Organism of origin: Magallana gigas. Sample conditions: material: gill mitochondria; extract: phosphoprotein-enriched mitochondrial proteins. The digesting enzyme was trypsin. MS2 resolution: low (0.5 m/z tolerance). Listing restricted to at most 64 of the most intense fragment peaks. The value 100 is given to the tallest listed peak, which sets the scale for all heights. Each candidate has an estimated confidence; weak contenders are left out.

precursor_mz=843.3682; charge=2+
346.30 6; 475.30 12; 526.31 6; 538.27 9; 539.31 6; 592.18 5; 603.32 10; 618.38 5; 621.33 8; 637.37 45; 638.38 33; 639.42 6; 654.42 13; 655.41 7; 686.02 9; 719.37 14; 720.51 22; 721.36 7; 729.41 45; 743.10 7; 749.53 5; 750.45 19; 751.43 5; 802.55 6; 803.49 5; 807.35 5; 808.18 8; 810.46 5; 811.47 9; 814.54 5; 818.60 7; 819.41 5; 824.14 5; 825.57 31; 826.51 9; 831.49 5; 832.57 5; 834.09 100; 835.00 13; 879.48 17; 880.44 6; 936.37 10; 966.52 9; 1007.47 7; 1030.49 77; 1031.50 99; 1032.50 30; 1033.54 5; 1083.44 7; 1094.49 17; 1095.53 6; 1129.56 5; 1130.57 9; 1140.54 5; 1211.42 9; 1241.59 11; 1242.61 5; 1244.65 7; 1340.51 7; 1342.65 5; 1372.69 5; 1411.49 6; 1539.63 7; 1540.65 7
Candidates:
- DISEM(+15.99)SQEFQEAQK, probability 99%
Modified residues: oxidation on M5
Share of listed intensity explained: 41%
Bond coverage: 12 of 13
Protein's organism: Magallana gigas
Observed mass: 1684.722 Da
Order not shown by the fragments: D1-I2
Fragment ions:
- 346.30: y3
- 475.30: y4
- 603.32: y5
- 750.45: y6
- 879.48: y7
- 1007.47: y8
- 1094.49: y9
- 1241.59: y10
- 621.33: y10²⁺
- 686.02: y11²⁺
- 729.41: y12²⁺
- 592.18: b5
- 807.35: b7
- 936.37: b8
- 1083.44: b9
- 1211.42: b10
- 1340.51: b11
- 1411.49: b12
- 1539.63: b13
- 720.51: y12-H2O²⁺
- 834.09: p-H2O²⁺
- 751.43: y6 M+1
- 880.44: y7 M+1
- 1095.53: y9 M+1
- 1242.61: y10 M+1
- 1540.65: b13 M+1